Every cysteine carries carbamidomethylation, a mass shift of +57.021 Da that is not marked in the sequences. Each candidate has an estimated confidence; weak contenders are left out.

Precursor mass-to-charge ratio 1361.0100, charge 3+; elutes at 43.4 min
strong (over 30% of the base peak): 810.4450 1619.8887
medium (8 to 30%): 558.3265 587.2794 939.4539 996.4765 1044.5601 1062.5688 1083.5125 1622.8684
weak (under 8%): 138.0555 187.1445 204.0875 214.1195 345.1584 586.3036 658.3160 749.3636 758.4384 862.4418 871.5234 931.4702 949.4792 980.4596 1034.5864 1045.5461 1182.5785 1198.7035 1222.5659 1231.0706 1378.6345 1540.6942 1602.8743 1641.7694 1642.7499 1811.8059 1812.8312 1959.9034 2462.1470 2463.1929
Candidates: {"[Acetyl]-QCERNPCPMDSRPCRHLPKTISFHYLSLPSNLK": 0.60}
Neutral mass: 4080.008 Da
Labelled peaks:
ion	m/z
y14	1619.8887
y14²⁺	810.4450
y5	558.3265
y9	1034.5864
y7	758.4384
y8	871.5234
y14-NH3	1602.8743
b19	2462.1470
b19-H2O²⁺	1222.5659

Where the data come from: Sample: Homo sapiens. Ions fragmented via HCD.